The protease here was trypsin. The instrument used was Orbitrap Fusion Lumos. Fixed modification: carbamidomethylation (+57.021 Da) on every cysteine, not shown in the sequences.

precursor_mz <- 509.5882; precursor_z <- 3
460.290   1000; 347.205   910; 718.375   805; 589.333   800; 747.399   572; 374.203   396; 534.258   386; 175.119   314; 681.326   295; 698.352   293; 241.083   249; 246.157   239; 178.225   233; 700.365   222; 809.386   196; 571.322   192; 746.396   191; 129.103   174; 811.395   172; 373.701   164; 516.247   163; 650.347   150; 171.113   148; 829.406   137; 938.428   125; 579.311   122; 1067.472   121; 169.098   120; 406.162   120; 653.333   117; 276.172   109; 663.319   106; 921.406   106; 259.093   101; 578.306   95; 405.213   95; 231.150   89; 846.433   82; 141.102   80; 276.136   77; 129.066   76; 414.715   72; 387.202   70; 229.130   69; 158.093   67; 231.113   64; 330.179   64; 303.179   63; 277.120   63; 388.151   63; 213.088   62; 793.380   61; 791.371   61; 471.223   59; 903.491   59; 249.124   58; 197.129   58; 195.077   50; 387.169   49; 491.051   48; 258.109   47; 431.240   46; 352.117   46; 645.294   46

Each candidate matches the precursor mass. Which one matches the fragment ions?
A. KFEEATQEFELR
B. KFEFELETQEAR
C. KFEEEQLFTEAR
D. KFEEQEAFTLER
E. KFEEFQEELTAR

Answer: E
For the b and y ions, the match counts are 4 for A, 6 for B, 6 for C, 5 for D and 14 for E.

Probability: 99%
Explained peaks:
158.093 y1-17
175.119 y1
229.130 y2-17
241.083 internal EE-18
246.157 y2
249.124 internal FE-28
258.109 internal QE
259.093 internal EE
276.136 internal FQ
276.172 b2
277.120 internal FE
330.179 y3-17
347.205 y3
387.202 b3-18
388.151 internal FEE-18
405.213 b3
406.162 internal FEE
414.715 y7-18^2+
460.290 y4
516.247 b4-18
534.258 b4
571.322 y5-18
589.333 y5
653.333 a5
663.319 b5-18
681.326 b5
700.365 y6-18
718.375 y6
791.371 b6-18
809.386 b6
829.406 y7-17
846.433 y7
921.406 b7-17
938.428 b7
1067.472 b8